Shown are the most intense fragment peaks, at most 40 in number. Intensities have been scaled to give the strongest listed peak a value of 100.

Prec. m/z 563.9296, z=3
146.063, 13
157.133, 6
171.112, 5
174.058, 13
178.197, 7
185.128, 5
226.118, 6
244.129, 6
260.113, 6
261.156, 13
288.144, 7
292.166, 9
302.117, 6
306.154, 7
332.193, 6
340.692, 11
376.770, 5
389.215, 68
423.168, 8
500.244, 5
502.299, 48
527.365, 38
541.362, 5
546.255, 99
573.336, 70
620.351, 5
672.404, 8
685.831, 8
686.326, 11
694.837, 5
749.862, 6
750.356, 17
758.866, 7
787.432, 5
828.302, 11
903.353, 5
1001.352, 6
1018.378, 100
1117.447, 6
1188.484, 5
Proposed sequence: (ac)-MQQDKDDDVALGANK, 0.99
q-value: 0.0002
Protein match: Uncharacterized protein (LOC112281367, A9SPX3)
Residues: 1-15
Neutral mass: 1688.767 Da
Order taken from the database: Q3-D7, N14-K15
Fragment assignments: 146.06 -> a1, 157.13 -> int(AL-CO), 171.11 -> int(VA), 174.06 -> b1, 185.13 -> int(AL), 244.13 -> y2-NH3, 261.16 -> y2, 302.12 -> b2, 332.19 -> y3, 389.22 -> y4, 500.24 -> y10-H2O^2+, 502.30 -> y5, 573.34 -> y6, 672.40 -> y7, 685.83 -> y13-H2O^2+, 686.33 -> y13-NH3^2+, 694.84 -> y13^2+, 749.86 -> y14-H2O^2+, 750.36 -> y14-NH3^2+, 758.87 -> y14^2+, 787.43 -> y8, 903.35 -> b7, 1001.35 -> b8-NH3, 1018.38 -> b8, 1117.45 -> b9, 1188.48 -> b10

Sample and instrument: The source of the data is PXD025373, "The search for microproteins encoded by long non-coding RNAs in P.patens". The sample originates from Physcomitrium patens. Recorded for this sample: material: gametophore; extract: endogenous peptides. Measurement was carried out with no protease digestion. Setup: Q Exactive HF, HCD.